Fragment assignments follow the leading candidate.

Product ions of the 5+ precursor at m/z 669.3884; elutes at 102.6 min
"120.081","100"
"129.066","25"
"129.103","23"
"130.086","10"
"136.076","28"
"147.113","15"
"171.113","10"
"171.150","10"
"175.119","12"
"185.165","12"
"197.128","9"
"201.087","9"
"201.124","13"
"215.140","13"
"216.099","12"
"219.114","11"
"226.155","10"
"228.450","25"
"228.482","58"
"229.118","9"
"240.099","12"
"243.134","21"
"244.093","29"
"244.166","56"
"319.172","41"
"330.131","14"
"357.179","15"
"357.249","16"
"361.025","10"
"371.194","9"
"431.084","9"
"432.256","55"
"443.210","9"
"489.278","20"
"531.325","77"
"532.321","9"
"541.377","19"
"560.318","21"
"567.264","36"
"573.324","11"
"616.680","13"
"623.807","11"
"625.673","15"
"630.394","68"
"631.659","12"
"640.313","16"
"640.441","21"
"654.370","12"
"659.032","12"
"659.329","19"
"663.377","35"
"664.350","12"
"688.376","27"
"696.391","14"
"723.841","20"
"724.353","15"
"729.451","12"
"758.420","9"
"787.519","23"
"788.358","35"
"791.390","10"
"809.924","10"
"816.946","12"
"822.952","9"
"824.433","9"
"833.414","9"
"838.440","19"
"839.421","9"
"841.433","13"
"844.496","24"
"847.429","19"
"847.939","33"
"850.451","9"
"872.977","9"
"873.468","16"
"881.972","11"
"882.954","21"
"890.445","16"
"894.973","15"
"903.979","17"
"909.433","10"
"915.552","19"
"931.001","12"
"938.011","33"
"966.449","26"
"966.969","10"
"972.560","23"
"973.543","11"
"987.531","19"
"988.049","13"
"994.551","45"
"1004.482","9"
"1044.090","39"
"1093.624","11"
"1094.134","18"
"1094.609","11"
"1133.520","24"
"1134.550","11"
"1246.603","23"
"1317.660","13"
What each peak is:
ion	m/z
y1 +K	147.113
y2 +P	244.166
y3 +L	357.249
y5 +AI	541.377
y6 +V	640.441
y7 +F	787.519
y8 +Q	915.552
b13^2	816.946
b15^2 +LE	938.011
b15^3	625.673
b16^2 +L	994.551
b16^3	663.377
b17^2 +V	1044.090
b17^3	696.391
b18^2 +V	1093.624
y1-18	129.103
y1-17	130.086
y2-18	226.155
int. EQI	371.194
immonium F	120.081
b18^2 isotope	1094.134
Shortlist:
1. LWLRPETHTKEQILELVVLEQFVAILPK (prob. 90%)
Elemental formula: C158H256N38O41
Precursor mass error: -1.8 ppm
Cleavages seen: 12 of 27
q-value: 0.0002
Protein match: Zinc finger protein 24 (ZNF24, P17028)
Position in protein: 79-106
Organism: Homo sapiens

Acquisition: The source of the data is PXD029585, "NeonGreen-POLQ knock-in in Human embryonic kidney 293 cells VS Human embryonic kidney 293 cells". Organism(s): Homo sapiens. Experimental condition: strain: HEK-293T; material: nuclear extract; extract: mNeonGreen-Trap immunoprecipitation. The protease here was trypsin. The instrument in this experiment was Orbitrap Exploris 480; ions were fragmented by HCD.